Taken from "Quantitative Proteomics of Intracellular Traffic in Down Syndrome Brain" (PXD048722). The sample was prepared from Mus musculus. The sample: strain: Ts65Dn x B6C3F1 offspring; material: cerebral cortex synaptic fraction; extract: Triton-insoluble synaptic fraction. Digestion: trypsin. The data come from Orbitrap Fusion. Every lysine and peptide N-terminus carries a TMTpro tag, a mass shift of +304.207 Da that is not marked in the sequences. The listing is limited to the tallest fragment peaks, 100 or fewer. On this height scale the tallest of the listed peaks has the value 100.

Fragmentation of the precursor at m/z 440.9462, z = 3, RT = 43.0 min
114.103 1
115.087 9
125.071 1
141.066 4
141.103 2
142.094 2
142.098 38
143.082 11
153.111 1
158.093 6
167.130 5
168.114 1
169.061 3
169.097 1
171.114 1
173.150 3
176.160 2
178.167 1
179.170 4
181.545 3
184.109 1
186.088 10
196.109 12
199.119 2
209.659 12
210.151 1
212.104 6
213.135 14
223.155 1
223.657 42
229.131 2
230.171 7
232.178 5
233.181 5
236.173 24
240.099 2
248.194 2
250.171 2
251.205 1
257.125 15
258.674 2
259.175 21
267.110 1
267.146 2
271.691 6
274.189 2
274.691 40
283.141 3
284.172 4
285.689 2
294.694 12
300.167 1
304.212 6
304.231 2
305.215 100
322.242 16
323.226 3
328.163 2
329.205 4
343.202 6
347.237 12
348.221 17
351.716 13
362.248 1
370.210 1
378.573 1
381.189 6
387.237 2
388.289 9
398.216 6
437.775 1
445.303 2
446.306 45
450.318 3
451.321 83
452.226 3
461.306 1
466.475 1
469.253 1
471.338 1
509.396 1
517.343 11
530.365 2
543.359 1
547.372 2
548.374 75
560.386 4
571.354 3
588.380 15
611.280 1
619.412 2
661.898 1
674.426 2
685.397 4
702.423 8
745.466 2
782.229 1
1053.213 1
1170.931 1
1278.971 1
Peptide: SPGRAPK
Match confidence: moderate, 70%
Annotation: 451.321 [y1], 548.374 [y2], 274.691 [y2 2+], 619.412 [y3], 259.175 [y4 3+], 702.423 [b4], 351.716 [b4 2+], 387.237 [b5 2+], 530.365 [y2-H2O], 685.397 [b4-NH3], 343.202 [b4-NH3 2+], 461.306 [a2], 674.426 [a4], 305.215 [whole tag]